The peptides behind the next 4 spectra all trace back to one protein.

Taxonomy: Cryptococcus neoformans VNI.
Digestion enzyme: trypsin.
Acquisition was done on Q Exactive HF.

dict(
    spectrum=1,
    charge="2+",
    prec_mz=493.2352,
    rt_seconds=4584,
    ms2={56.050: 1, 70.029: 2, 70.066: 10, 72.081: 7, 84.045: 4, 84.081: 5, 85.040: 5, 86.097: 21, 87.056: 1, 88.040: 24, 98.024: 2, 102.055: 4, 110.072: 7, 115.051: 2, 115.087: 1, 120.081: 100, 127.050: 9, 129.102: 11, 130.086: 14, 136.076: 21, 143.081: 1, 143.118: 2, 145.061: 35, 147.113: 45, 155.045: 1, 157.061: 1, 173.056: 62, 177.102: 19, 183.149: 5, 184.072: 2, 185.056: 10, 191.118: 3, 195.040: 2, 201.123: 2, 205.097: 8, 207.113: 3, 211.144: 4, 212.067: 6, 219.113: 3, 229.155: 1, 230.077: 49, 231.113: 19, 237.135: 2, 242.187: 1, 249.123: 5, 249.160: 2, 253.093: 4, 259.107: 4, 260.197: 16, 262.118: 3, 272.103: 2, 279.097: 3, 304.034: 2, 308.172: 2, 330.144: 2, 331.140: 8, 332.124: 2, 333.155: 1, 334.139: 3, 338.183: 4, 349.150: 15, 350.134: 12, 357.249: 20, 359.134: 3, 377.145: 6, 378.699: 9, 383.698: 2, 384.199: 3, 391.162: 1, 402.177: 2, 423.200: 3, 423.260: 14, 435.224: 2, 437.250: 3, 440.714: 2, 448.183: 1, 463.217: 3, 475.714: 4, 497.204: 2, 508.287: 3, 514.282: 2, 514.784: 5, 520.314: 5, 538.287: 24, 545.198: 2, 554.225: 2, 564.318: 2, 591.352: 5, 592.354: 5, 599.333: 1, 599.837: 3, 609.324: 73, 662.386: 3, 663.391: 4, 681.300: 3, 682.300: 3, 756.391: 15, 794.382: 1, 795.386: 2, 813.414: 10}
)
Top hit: DGGFADYIK
Chance of being right: 0.99
Fragment assignments:
147.113  y1
260.197  y2
423.260  y3
538.287  y4
609.324  y5
756.391  y6
378.699  y6 2+
813.414  y7
173.056  b2
230.077  b3
377.145  b4
448.183  b5
129.102  y1-H2O
130.086  y1-NH3
242.187  y2-H2O
155.045  b2-H2O
212.067  b3-H2O
359.134  b4-H2O
545.198  b6-H2O
88.040  a1
145.061  a2
349.150  a4
87.056  internal GG-CO
115.051  internal GG
177.102  internal GF-CO
191.118  internal FA-CO
205.097  internal GF
219.113  internal FA
262.118  internal GGF
279.097  internal DY
333.155  internal GGFA
334.139  internal FAD
350.134  internal ADY
391.162  internal GFAD
463.217  internal ADYI
497.204  internal FADY
84.081  immonium K-NH3
86.097  immonium L/I
120.081  immonium F
136.076  immonium Y
Likely interfering peptide: EFAVHDIAAYPIK (3+, m/z 491.93): y3 357.249, y4 520.314, y5 591.352, y6 662.386

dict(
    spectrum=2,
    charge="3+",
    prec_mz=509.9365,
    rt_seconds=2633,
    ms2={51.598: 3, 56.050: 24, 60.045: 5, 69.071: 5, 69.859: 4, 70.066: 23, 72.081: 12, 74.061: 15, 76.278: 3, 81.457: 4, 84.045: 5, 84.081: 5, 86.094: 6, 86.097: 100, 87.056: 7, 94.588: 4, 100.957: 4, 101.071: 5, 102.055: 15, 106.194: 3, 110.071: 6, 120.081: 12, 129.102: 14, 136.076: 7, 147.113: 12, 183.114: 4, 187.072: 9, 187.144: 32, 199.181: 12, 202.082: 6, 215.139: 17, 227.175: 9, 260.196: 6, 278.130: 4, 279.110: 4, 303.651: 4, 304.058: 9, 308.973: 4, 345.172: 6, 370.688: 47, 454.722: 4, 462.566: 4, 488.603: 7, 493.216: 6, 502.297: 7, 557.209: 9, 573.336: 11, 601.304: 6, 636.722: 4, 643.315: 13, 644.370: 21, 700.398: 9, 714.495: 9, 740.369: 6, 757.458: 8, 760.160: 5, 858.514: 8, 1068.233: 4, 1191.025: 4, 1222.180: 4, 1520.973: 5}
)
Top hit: M(ox)GGASHITIAANAGIK
Chance of being right: 0.99
Fragment assignments:
147.113  y1
74.061  y1 2+
260.196  y2
502.297  y5
573.336  y6
644.370  y7
757.458  y8
858.514  y9
557.209  b6
279.110  b6 2+
129.102  y1-H2O
493.216  b6-CH4SO
488.603  parent-CH4SO 3+
60.045  immonium S
84.081  immonium K-NH3
86.097  immonium L/I
87.056  immonium N
110.071  immonium H

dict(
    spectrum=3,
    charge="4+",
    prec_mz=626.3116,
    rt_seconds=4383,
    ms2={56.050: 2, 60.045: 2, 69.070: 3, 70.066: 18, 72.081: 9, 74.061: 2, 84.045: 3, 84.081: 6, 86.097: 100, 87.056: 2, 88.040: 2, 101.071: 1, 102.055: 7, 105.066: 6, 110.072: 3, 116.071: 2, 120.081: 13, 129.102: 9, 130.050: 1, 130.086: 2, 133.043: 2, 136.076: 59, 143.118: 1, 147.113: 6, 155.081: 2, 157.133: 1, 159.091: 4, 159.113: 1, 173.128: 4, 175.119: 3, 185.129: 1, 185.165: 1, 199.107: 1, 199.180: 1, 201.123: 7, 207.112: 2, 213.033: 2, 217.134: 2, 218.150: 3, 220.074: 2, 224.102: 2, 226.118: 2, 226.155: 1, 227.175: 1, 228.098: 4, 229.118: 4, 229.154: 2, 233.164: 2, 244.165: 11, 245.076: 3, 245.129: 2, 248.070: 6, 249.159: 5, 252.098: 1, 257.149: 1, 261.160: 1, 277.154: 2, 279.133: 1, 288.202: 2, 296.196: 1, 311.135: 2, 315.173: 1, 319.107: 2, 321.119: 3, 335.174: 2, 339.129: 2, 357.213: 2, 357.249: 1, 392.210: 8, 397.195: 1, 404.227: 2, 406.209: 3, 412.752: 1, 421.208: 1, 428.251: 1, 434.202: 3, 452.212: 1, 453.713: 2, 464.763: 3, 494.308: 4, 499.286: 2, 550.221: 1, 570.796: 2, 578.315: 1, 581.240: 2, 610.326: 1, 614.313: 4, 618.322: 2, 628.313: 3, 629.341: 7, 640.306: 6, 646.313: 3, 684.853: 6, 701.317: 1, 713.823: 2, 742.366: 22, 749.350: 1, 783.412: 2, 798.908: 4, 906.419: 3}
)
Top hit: KVEAADEYIDLDRSNPGPQWAK
Chance of being right: 0.99
Fragment assignments:
147.113  y1
74.061  y1 2+
218.150  y2
404.227  y3
629.341  y5
315.173  y5 2+
783.412  y7
392.210  y7 2+
570.796  y10 2+
628.313  y11 2+
684.853  y12 2+
742.366  y13 2+
798.908  y14 2+
357.213  b3
428.251  b4
499.286  b5
614.313  b6
906.419  b8
453.713  b8 2+
129.102  y1-H2O
130.086  y1-NH3
201.123  y2-NH3
335.174  y6-NH3 2+
155.081  internal PG
226.118  internal PQ
229.118  internal VE
245.076  internal DE
249.159  internal YI-CO
277.154  internal YI
60.045  immonium S
70.066  immonium P
72.081  immonium V
84.045  immonium E-H2O
84.081  immonium K-NH3
86.097  immonium L/I
87.056  immonium N
88.040  immonium D
101.071  immonium Q
102.055  immonium E
136.076  immonium Y
159.091  immonium W

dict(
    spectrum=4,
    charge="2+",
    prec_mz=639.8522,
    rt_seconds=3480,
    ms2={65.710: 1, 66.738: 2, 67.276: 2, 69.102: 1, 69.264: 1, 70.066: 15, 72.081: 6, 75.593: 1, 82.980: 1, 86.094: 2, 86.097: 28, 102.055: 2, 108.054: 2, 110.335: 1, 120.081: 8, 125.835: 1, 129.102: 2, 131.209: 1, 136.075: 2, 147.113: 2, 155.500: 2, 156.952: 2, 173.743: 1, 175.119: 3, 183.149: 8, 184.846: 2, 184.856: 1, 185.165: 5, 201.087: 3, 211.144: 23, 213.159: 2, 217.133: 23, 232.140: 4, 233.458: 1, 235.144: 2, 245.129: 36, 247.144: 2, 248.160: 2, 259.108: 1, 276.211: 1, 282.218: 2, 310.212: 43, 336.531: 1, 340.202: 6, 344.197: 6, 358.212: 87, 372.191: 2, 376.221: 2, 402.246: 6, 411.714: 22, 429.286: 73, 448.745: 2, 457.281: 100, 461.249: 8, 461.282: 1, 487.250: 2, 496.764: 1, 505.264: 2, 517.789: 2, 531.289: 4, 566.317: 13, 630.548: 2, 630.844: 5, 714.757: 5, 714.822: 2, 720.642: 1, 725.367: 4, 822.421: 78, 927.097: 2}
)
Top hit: FPLVPGHEAVGR
Chance of being right: 0.99
Fragment assignments:
175.119  y1
232.140  y2
402.246  y4
531.289  y5
725.367  y7
822.421  y8
411.714  y8 2+
461.249  y9 2+
517.789  y10 2+
566.317  y11 2+
245.129  b2
358.212  b3
457.281  b4
340.202  b3-H2O
217.133  a2
429.286  a4
630.844  parent-H2O 2+
183.149  internal PL-CO
185.165  internal LV-CO
201.087  internal EA
211.144  internal PL
213.159  internal LV
310.212  internal PLV
70.066  immonium P
72.081  immonium V
86.097  immonium L/I
102.055  immonium E
120.081  immonium F

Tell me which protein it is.
Chlorophyll synthesis pathway protein BchC (CNAG_01558, J9VU15).

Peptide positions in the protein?
FPLVPGHEAVGR (57-68), DGGFADYIK (118-126), MGGASHITIAANAGIK (185-200), KVEAADEYIDLDRSNPGPQWAK (206-227).

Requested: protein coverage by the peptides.
A total of 59 of 349 residues (17%).